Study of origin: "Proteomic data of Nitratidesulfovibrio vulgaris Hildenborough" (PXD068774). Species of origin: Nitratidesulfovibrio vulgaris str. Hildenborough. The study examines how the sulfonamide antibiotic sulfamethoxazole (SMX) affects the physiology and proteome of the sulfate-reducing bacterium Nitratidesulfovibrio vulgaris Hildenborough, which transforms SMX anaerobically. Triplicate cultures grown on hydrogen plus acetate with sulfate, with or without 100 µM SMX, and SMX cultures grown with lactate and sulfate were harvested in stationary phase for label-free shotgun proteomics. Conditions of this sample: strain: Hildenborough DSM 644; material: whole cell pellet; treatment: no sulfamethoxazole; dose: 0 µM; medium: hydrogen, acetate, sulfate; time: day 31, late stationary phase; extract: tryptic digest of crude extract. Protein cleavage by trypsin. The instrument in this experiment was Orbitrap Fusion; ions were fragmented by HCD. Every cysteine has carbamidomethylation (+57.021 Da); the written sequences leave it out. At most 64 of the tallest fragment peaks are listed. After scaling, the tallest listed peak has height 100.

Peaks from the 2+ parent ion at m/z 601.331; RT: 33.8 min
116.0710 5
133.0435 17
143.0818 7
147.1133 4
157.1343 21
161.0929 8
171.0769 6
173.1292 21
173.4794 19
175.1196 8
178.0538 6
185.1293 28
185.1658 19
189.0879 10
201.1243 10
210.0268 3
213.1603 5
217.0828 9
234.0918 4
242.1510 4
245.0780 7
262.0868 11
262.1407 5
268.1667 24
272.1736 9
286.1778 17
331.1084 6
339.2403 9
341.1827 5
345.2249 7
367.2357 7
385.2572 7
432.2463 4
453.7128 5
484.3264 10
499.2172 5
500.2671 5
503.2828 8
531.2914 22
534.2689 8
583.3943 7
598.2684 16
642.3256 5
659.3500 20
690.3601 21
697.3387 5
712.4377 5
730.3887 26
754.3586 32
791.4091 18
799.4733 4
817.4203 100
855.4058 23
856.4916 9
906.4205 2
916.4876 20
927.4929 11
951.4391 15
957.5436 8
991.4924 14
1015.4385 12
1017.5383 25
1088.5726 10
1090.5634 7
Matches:
* IATVSAQGELGR | 0.99
Modified residues: none
Elemental formula: C50H88N16O18
Monoisotopic mass: 1200.6463 Da
Source protein: Ferrous iron transport protein A, putative (DVU_2572, Q728N1)
Location: 18-29
Measured neutral mass: 1200.647 Da
Residues the ladder does not order: G8-E9, L10-G11
Ions assigned: 817.4203 -> y8, 185.1293 -> b2, 730.3887 -> y7, 1017.5383 -> y10, 268.1667 -> b3-H2O, 531.2914 -> y5, 173.1292 -> int. TV-CO, 157.1343 -> a2, 916.4876 -> y9, 659.3500 -> y6, 286.1778 -> b3, 201.1243 -> int. TV, 1088.5726 -> y11, 175.1196 -> y1, 345.2249 -> y3, 367.2357 -> b4-H2O, 500.2671 -> y10-H2O++, 642.3256 -> y6-NH3
Probable second peptide in the scan: DETGSEVVIPR, 2+, precursor 601.31. Ions: 245.0780 -> b2, 272.1736 -> y2, 385.2572 -> y3, 484.3264 -> y4, 583.3943 -> y5, 712.4377 -> y6, 799.4733 -> y7, 856.4916 -> y8, 957.5436 -> y9